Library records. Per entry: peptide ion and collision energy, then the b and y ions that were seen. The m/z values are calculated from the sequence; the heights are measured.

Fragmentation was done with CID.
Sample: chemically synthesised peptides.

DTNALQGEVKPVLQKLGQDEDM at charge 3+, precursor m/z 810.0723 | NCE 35
265.09[2] "y2"
331.12[4] "b3"
402.16[15] "b4"
468.21[1] "y8^2+"
509.15[3] "y4"
515.25[17] "b5"
528.77[3] "b10^2+"
532.24[3] "y9^2+"
577.30[2] "b11^2+"
588.78[5] "y10^2+"
626.83[7] "b12^2+"
637.21[4] "y5"
638.32[2] "y11^2+"
643.30[11] "b6"
683.37[5] "b13^2+"
686.84[19] "y12^2+"
694.23[10] "y6"
700.33[5] "b7"
747.40[10] "b14^2+"
750.89[29] "y13^2+"
800.42[18] "y14^2+"
829.37[5] "b8"
864.95[6] "y15^2+"
867.99[9] "b16^2+"
893.46[100] "y16^2+"
896.50[8] "b17^2+"
928.44[16] "b9"
935.41[9] "y8"
957.49[73] "y17^2+"
960.53[16] "b18^2+"
1014.03[63] "y18^2+"
1018.04[4] "b19^2+"
1049.55[17] "y19^2+"
1056.53[5] "b10"
1063.47[6] "y9"
1082.57[20] "b20^2+"
1106.57[16] "y20^2+"
1140.08[29] "b21^2+"
1153.58[1] "b11"
1157.09[5] "y21^2+"
1176.56[5] "y10"
1252.65[3] "b12"
1365.74[1] "b13"
1372.68[6] "y12"
1493.80[1] "b14"

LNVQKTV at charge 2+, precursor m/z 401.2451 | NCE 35
118.09[8] "y1"
219.13[13] "y2"
228.13[73] "b2"
287.68[8] "y5^2+"
327.20[34] "b3"
342.71[25] "b6^2+"
344.70[5] "y6^2+"
347.23[29] "y3"
455.26[13] "b4"
475.29[63] "y4"
574.36[100] "y5"
583.36[10] "b5"
684.40[39] "b6"
688.40[15] "y6"

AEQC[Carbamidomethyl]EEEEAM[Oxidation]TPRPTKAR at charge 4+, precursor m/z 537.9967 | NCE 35
201.09[9] "b2"
329.15[10] "b3"
358.53[3] "y9^3+"
374.25[8] "y3"
382.21[10] "y10^3+"
413.26[17] "y7^2+"
425.23[3] "y11^3+"
463.78[22] "y8^2+"
468.24[10] "y12^3+"
475.30[3] "y4"
489.18[14] "b4"
511.26[13] "y13^3+"
554.27[2] "y14^3+"
572.82[82] "y10^2+"
607.61[27] "y15^3+"
618.22[24] "b5"
637.34[100] "y11^2+"
650.30[59] "y16^3+"
658.96[2] "b17^3+"
693.31[18] "y17^3+"
701.86[63] "y12^2+"
728.45[2] "y6"
747.26[24] "b6"
766.38[7] "y13^2+"
830.90[1] "y14^2+"
876.30[11] "b7"
1005.35[6] "b8"

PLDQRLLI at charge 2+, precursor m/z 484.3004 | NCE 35
211.14[14] "b2"
245.19[5] "y2"
305.67[7] "b5^2+"
326.17[18] "b3"
358.27[1] "y3"
362.21[36] "b6^2+"
418.75[100] "b7^2+"
435.77[3] "y7^2+"
454.23[8] "b4"
514.37[4] "y4"
610.33[6] "b5"
642.43[20] "y5"
723.41[15] "b6"
757.46[62] "y6"
836.50[14] "b7"
870.54[11] "y7"

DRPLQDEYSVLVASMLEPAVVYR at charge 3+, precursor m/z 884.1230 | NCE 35
338.18[5] "y2"
437.25[17] "y3"
482.27[1] "b4"
536.32[3] "y4"
539.29[1] "y9^2+"
552.75[2] "b9^2+"
582.81[3] "y10^2+"
602.29[4] "b10^2+"
607.36[2] "y5"
610.33[2] "b5"
658.83[6] "b11^2+"
667.86[1] "y12^2+"
704.41[72] "y6"
708.36[11] "b12^2+"
724.40[2] "y13^2+"
725.36[3] "b6"
743.88[14] "b13^2+"
773.94[2] "y14^2+"
787.40[14] "b14^2+"
817.45[3] "y15^2+"
833.45[53] "y7"
852.92[21] "b15^2+"
854.40[10] "b7"
898.98[2] "y16^2+"
909.46[33] "b16^2+"
946.54[52] "y8"
963.51[3] "y17^2+"
973.98[100] "b17^2+"
1017.46[4] "b8"
1021.02[1] "y18^2+"
1022.51[3] "b18^2+"
1058.03[7] "b19^2+"
1077.58[9] "y9"
1085.05[3] "y19^2+"
1104.50[5] "b9"
1107.56[50] "b20^2+"
1141.59[2] "y20^2+"
1157.09[19] "b21^2+"
1164.61[8] "y10"
1203.56[5] "b10"
1235.65[3] "y11"
1238.62[8] "b22^2+"
1268.17[1] "y22^2+"
1316.65[2] "b11"
1334.71[1] "y12"
1415.72[3] "b12"
1486.75[1] "b13"

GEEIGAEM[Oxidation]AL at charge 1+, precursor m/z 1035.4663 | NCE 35
350.17[3] "y3"
479.22[8] "y4"
550.25[5] "y5"
557.26[5] "b6"
607.28[24] "y6"
686.30[22] "b7"
720.36[35] "y7"
833.33[44] "b8"
849.40[21] "y8"
904.37[100] "b9"

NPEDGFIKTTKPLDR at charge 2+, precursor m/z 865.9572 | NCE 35
341.15[3] "b3"
403.23[3] "y3"
415.74[5] "y7^2+"
456.17[16] "b4"
479.79[8] "y8^2+"
500.28[80] "y4"
501.75[9] "b9^2+"
513.19[3] "b5"
536.33[3] "y9^2+"
616.32[3] "b11^2+"
628.38[22] "y5"
638.37[89] "y11^2+"
660.26[23] "b6"
695.89[50] "y12^2+"
729.43[34] "y6"
760.41[61] "y13^2+"
773.35[27] "b7"
778.90[6] "b14^2+"
808.94[72] "y14^2+"
830.47[100] "y7"

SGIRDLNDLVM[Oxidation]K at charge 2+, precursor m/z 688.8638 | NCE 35
294.15[25] "y2"
393.22[6] "y3"
506.30[50] "y4"
529.27[12] "b5"
756.40[6] "b7"
848.45[6] "y7"
871.43[100] "b8"
984.51[31] "b9"
1083.58[81] "b10"
1230.61[12] "b11"

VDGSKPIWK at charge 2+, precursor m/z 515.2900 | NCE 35
215.10[5] "b2"
272.12[1] "b3"
333.19[7] "y2"
359.16[2] "b4"
408.24[100] "y7^2+"
465.76[36] "y8^2+"
487.25[3] "b5"
543.33[19] "y4"
671.42[7] "y5"
697.39[7] "b7"
758.46[4] "y6"
815.48[22] "y7"
883.47[14] "b8"
930.50[5] "y8"

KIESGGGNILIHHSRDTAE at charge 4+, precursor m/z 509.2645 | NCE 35
148.06[2] "y1"
371.23[3] "b3"
372.19[4] "b8^2+"
393.54[4] "y10^3+"
408.19[2] "y7^2+"
428.73[6] "b9^2+"
431.23[7] "y11^3+"
435.17[1] "y4"
458.26[3] "b4"
469.24[9] "y12^3+"
476.72[10] "y8^2+"
485.27[2] "b10^2+"
488.25[6] "y13^3+"
515.28[2] "b5"
526.27[2] "y15^3+"
533.26[46] "y9^2+"
555.28[4] "y16^3+"
572.30[5] "b6"
589.80[100] "y10^2+"
591.27[22] "y5"
598.29[2] "y17^3+"
605.99[2] "b17^3+"
610.34[1] "b12^2+"
629.33[22] "b7"
635.99[9] "y18^3+"
646.34[22] "y11^2+"
678.31[3] "y6"
678.87[1] "b13^2+"
703.36[7] "y12^2+"
743.37[19] "b8"
760.38[1] "y14^2+"
815.36[4] "y7"
832.41[4] "y16^2+"
856.45[4] "b9"

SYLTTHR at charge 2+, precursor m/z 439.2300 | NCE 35
175.12[7] "y1"
251.10[52] "b2"
312.18[9] "y2"
314.18[46] "y5^2+"
364.19[15] "b3"
395.71[12] "y6^2+"
413.23[28] "y3"
465.23[5] "b4"
514.27[85] "y4"
627.36[100] "y5"
703.34[4] "b6"